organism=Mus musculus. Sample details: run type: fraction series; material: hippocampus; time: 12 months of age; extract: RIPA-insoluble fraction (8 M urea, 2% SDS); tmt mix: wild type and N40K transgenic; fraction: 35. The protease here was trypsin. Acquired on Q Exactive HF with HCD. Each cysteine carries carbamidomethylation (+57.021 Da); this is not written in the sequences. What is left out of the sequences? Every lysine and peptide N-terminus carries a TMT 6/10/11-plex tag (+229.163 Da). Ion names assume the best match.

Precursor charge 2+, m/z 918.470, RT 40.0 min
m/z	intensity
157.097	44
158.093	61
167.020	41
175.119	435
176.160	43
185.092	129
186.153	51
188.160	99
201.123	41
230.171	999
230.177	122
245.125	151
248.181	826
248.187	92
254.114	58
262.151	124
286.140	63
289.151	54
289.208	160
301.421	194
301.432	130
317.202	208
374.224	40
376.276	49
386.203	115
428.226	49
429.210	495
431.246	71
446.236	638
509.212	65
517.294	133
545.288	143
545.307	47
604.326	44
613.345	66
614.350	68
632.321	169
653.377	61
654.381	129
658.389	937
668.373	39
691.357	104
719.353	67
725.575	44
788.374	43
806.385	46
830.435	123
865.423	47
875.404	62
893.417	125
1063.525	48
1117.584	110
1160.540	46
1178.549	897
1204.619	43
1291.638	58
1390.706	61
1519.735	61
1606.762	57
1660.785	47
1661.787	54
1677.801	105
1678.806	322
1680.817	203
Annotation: internal PS-CO 157.097, y1-NH3 158.093, y1 175.119, internal PS 185.092, internal SL 201.123, intact tag 230.171, y2-NH3 245.125, y2 262.151, internal LGD 286.140, a1 289.208, b1 317.202, b2 374.224, y4-H2O 428.226, y4-NH3 429.210, b3 431.246, y4 446.236, a4 517.294, b4 545.288, y5 545.307, a5 604.326, b5 632.321, y6 658.389, a6 691.357, b6 719.353, b7-H2O 788.374, b7 806.385, y8 830.435, a8 865.423, b8-H2O 875.404, b8 893.417, b10 1063.525, y11 1117.584, b11-H2O 1160.540, b11 1178.549, y12 1204.619, b12 1291.638, b13 1390.706, y16 1519.735
First choice: SGGNSSSSLGDIVPSSR, 0.99
Mods: only the fixed ones | Calculated monoisotopic mass: 1834.9224 Da | Share of listed intensity explained: 69% | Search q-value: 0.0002 | Protein: Voltage-dependent L-type calcium channel subunit beta-2 (Cacnb2, Q8CC27) | Residues: 196-212 | Protein's organism: Mus musculus